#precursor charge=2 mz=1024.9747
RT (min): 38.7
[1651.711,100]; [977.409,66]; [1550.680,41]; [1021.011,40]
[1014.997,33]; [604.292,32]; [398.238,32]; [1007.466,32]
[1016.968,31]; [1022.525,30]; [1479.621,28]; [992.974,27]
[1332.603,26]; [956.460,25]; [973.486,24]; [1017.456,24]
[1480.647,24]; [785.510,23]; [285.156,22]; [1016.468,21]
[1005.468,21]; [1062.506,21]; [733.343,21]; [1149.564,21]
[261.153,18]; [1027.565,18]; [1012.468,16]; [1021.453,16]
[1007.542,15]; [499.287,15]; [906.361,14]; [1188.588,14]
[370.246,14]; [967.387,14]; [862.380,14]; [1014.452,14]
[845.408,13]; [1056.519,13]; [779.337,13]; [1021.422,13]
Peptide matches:
- GNLITAM(+15.99)QQVDEEDDINK (0.99)
Modifications: oxidation on M7
Theoretical neutral mass: 2047.9368 Da
Error: -1.0 ppm
Intensity explained: 57%
Stretches of unproven order: G1-L3, D14-I16, N17-K18
Fragment annotation: y2 at 261.153, y5 at 604.292, y6 at 733.343, y7 at 862.380, y8 at 977.409, y11 at 1332.603, y12 at 1479.621, y13 at 1550.680, y14 at 1651.711, b3 at 285.156, b4 at 398.238, b5 at 499.287, b8 at 845.408, b9 at 973.486, b9-NH3 at 956.460, a4 at 370.246, precursor-CH4SO++ at 992.974, precursor-NH3++ at 1016.468, precursor-NH3++ M+1 at 1016.968

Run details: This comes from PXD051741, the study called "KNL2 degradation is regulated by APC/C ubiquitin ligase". Sample from Arabidopsis thaliana. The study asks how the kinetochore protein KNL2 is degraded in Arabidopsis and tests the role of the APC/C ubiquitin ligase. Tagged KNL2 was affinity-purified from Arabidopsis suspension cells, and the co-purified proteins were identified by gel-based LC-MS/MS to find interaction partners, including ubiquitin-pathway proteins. Recorded for this sample: extract: IgG bead affinity purification, in-gel tryptic digest. Enzyme: trypsin. Analysis was carried out on maXis.